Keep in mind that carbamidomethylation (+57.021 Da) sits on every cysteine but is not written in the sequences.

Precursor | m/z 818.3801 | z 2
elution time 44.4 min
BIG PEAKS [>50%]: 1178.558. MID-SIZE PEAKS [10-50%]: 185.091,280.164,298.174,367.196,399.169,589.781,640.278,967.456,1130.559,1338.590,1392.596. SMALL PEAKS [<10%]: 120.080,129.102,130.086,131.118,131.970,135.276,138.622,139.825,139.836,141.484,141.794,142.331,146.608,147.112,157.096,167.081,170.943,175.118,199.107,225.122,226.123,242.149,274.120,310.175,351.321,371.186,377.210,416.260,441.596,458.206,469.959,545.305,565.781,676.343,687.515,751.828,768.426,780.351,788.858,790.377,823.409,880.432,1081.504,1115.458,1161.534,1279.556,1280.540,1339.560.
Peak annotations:
175.12	y1
416.26	y3
545.31	y4
676.34	y5
823.41	y6
880.43	y7
967.46	y8
1081.50	y9
1178.56	y10
589.78	y10++
1338.59	y11
185.09	b2
298.17	b3
458.21	b4
1161.53	y10-NH3
167.08	b2-H2O
280.16	b3-H2O
157.10	a2
242.15	internal QL
274.12	internal IC
120.08	immonium F
Peptide matches:
1. PSICPNSGFMEQLR, firm
Modified residues: only the fixed ones; Chemical formula: C69H110N20O22S2; Share of listed intensity explained: 63%; Source protein: Dual specificity protein phosphatase 19 (DUSP19, Q8WTR2); Position in protein: 185-198

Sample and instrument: Source organism: Homo sapiens. The protease here was trypsin. Precursors were fragmented using HCD.